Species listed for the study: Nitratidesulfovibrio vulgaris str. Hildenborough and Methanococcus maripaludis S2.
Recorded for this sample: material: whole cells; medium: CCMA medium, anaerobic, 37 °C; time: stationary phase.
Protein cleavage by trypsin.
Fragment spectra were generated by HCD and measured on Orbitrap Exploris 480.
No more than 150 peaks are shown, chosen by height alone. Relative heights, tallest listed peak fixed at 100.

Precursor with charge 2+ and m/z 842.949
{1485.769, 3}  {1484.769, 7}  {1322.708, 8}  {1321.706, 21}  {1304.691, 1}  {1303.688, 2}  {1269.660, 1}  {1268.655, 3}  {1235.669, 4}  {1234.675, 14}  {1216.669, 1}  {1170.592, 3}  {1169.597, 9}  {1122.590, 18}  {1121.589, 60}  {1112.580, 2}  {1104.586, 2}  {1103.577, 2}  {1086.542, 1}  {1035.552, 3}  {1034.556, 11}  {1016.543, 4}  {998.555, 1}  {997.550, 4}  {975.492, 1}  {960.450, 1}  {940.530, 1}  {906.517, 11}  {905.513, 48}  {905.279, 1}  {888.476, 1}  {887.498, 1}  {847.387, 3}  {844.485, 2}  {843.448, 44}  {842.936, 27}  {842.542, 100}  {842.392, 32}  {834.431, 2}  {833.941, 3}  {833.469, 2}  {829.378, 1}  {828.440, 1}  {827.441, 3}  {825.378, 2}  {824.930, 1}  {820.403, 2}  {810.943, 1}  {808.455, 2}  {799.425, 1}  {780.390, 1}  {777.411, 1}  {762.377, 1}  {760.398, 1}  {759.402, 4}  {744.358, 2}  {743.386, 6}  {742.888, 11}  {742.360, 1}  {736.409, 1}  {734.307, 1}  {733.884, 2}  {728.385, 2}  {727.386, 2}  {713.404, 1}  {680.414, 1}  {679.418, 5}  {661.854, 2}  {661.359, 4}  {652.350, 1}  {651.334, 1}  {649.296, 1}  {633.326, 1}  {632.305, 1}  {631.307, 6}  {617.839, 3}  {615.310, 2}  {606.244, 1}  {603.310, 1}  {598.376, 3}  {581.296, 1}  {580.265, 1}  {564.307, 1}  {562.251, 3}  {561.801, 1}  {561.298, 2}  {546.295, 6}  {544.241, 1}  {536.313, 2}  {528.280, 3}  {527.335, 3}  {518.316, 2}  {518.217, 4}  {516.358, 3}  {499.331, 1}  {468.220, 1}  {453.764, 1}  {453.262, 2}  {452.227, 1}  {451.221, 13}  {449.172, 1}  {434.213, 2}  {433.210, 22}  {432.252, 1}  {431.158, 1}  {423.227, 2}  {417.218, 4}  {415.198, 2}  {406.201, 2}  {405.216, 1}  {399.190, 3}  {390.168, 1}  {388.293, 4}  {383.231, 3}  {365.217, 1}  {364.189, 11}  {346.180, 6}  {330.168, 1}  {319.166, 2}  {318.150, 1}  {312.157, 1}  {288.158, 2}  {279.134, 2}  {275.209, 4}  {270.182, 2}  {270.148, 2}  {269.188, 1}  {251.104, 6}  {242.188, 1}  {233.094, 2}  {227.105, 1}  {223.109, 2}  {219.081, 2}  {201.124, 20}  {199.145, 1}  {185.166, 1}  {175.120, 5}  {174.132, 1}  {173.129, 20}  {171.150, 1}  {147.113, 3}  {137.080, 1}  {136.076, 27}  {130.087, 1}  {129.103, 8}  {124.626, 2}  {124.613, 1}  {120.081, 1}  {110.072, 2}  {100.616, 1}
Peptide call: SLYSISEPEYQLKK
Confidence: 99%
Formula: C77H121N17O25
Monoisotopic mass: 1683.8720 Da
Share of listed intensity explained: 57%
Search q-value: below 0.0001
Protein's organism: Methanococcus maripaludis
Peak assignments: 129.103 -> y1-H2O, 130.087 -> y1-NH3, 136.076 -> Y immonium, 137.080 -> Y immonium M+1, 147.113 -> y1, 173.129 -> a2, 174.132 -> a2 M+1, 201.124 -> b2, 223.109 -> int YS-CO, 227.105 -> int EP, 233.094 -> int YS-H2O, 242.188 -> int LK, 251.104 -> int YS, 270.148 -> int SIS-H2O, 275.209 -> y2, 288.158 -> int SIS, 312.157 -> int ISE-H2O, 330.168 -> int ISE, 346.180 -> b3-H2O, 364.189 -> b3, 388.293 -> y3, 390.168 -> int PEY, 405.216 -> int YQL, 423.227 -> a4, 433.210 -> b4-H2O, 434.213 -> b4-H2O M+1, 451.221 -> b4, 452.227 -> b4 M+1, 453.262 -> y7^2+, 453.764 -> y7^2+ M+1, 499.331 -> y4-NH3, 516.358 -> y4, 536.313 -> a5, 546.295 -> b5-H2O, 561.298 -> y9^2+, 561.801 -> y9^2+ M+1, 564.307 -> b5, 617.839 -> y10^2+, 633.326 -> b6-H2O, 651.334 -> b6, 652.350 -> y11-H2O^2+, 661.359 -> y11^2+, 679.418 -> y5, 733.884 -> y12-H2O^2+, 742.888 -> y12^2+, 743.386 -> y12^2+ M+1, 759.402 -> int PEYQLK, 762.377 -> b7-H2O, 799.425 -> y13^2+, 808.455 -> y6, 833.941 -> precursor-H2O^2+, 834.431 -> precursor-NH3^2+, 887.498 -> y7-H2O, 905.513 -> y7, 906.517 -> y7 M+1, 1016.543 -> y8-H2O, 1034.556 -> y8, 1035.552 -> y8 M+1, 1103.577 -> y9-H2O, 1104.586 -> y9-H2O M+1, 1121.589 -> y9, 1122.590 -> y9 M+1, 1216.669 -> y10-H2O, 1234.675 -> y10, 1235.669 -> y10 M+1, 1303.688 -> y11-H2O, 1304.691 -> y11-H2O M+1, 1321.706 -> y11, 1322.708 -> y11 M+1, 1484.769 -> y12, 1485.769 -> y12 M+1